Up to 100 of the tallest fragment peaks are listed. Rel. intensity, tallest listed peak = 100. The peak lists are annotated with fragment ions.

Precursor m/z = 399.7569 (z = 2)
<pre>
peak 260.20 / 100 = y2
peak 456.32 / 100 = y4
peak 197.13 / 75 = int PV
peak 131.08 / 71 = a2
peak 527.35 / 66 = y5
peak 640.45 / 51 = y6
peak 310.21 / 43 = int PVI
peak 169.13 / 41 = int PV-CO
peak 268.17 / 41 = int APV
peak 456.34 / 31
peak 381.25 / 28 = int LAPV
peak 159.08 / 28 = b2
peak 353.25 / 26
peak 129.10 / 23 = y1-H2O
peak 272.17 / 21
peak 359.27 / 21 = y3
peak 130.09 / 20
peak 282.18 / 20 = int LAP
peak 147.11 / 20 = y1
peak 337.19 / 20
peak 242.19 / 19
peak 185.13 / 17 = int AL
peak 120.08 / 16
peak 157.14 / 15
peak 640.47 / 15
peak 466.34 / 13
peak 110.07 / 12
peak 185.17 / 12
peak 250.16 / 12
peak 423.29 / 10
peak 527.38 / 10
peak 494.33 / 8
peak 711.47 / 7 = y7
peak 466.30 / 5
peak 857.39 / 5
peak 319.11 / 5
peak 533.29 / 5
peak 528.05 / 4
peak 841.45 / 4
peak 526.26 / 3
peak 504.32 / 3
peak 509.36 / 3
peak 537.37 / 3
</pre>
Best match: SALAPVIK, near certain
PTMs: none
Molecular formula: C37H67N9O10
Calculated mass: 797.5011 Da
Error: -2.3 ppm
Explained intensity: 71%
Backbone bonds with an ion: 7 of 7
Species: Mus musculus

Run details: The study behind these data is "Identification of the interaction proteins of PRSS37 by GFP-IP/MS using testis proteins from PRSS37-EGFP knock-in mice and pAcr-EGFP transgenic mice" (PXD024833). The origin of the sample is Mus musculus. Conditions of this sample: material: testis; genotype: PRSS37-EGFP knock-in heterozygous; extract: anti-GFP immunoprecipitation. The protein sample was treated with trypsin for digestion. Data acquired on TripleTOF 5600.